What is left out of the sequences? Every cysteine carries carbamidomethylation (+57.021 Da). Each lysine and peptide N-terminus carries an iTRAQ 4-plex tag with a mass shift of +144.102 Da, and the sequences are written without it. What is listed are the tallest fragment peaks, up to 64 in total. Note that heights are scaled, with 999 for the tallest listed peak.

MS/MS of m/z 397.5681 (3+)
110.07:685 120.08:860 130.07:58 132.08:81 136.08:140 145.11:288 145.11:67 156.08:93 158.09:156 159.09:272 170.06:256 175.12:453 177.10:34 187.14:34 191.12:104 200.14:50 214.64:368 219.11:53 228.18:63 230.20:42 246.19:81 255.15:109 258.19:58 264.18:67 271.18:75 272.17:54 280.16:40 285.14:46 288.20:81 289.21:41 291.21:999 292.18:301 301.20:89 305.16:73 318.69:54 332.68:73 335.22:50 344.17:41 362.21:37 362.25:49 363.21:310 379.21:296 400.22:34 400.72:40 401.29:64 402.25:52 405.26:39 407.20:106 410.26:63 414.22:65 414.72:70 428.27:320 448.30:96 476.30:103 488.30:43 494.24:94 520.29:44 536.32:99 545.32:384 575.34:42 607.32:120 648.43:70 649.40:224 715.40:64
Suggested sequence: FALS(-h2o)AFHK [good]
Modifications: dehydration on S4
Formula: C53[13C]6H87N13[15N]2O11
Monoisotopic mass: 1189.6851 Da
Share of listed intensity explained: 55%
Backbone bonds with an ion: 7 of 7
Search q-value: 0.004
Taxon: Mus musculus
Neutral mass: 1189.682 Da
Annotation: 110.07 -> imm H; 120.08 -> imm F; 145.11 -> intact tag; 191.12 -> internal-AF-CO; 214.64 -> y2 2+; 219.11 -> internal-AF; 264.18 -> a1; 285.14 -> internal-FH; 291.21 -> y1; 292.18 -> b1; 335.22 -> a2; 363.21 -> b2; 410.26 -> y2-H2O; 428.27 -> y2; 448.30 -> a3; 476.30 -> b3; 545.32 -> b4; 575.34 -> y3; 715.40 -> y5

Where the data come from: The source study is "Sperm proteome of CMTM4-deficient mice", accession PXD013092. The origin of the sample is Mus musculus. Sample conditions: material: sperm; itraq mix: Cmtm4 knockout and wild type. Proteins were digested with trypsin. Mass spectrometer used: Q Exactive.